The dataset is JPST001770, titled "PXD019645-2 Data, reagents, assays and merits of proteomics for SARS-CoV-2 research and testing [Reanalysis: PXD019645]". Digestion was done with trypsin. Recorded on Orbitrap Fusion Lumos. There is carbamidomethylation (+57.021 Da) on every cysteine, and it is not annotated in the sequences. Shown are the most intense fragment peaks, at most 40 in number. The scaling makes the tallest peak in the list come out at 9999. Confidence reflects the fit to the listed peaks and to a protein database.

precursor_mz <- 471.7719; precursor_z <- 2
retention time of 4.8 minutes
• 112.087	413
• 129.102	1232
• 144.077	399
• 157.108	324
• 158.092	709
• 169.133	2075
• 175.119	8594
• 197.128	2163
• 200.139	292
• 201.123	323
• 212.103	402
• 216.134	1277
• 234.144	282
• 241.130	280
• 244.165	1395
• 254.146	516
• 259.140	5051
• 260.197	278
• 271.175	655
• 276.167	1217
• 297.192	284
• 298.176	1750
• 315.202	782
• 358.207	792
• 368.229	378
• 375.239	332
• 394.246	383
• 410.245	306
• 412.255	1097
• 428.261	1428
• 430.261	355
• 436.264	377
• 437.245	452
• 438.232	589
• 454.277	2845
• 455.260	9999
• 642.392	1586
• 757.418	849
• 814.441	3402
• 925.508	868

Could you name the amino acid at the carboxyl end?
Arginine (R)

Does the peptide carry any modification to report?
No.

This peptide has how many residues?
A total of 9 residues.

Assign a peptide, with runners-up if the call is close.
KGDGISPLR, probability 99%

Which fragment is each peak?
y(1)+ (175.119) | y(6)+ (642.392) | y(7)+ (757.418) | y(8)+ (814.441) | y(1)-H2O+ (157.108) | y(1)-NH3+ (158.092) | y(2)-NH3+ (271.175) | y(3)-NH3+ (368.229) | y(4)-H2O+ (454.277) | y(4)-NH3+ (455.260) | internal-IS (201.123) | internal-ISP (298.176) | R-NH3 immonium (112.087)

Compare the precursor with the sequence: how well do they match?
Since the calculated m/z is 471.7720, the error works out to -0.2 ppm.

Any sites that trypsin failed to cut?
1, namely after K1.

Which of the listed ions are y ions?
y1, y6, y7 and y8.

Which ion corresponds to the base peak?
mz=455.260; ion=y(4)-NH3+; description=the last 4 residues (SPLR), charge 1+ after loss of ammonia